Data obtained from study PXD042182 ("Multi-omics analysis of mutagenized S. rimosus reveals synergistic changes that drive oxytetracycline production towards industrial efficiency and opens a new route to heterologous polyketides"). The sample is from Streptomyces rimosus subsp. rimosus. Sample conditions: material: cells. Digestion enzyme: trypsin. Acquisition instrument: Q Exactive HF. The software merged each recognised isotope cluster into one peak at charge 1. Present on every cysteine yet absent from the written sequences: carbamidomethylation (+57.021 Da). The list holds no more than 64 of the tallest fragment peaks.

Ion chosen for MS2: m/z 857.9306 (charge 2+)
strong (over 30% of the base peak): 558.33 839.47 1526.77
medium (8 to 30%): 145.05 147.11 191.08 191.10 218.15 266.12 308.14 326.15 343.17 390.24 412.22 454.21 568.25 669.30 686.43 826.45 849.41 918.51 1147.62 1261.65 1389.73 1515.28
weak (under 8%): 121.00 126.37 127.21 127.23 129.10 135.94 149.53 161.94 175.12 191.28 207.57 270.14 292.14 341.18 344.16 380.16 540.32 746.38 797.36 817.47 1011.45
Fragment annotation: 129.10 [y1-H2O], 147.11 [y1], 218.15 [y2], 266.12 [int HQ], 270.14 [int PAT], 308.14 [b3-H2O], 326.15 [b3], 341.18 [int PATA], 390.24 [y4], 412.22 [int PATAA], 454.21 [b4], 540.32 [y6-H2O], 558.33 [y6], 568.25 [b5], 669.30 [b6], 686.43 [y7], 797.36 [b7], 817.47 [y8], 849.41 [parent-NH3++], 918.51 [y9], 1011.45 [b9-H2O], 1147.62 [y11], 1261.65 [y12], 1389.73 [y13], 1526.77 [y14]
Match: TSHQNTQTMKPATAAK
Probability: 0.99
Other candidates: none
Formula: C70H119N23O25S | Intensity explained: 70% | Backbone bonds with an ion: 12 of 15 | Species: Streptomyces rimosus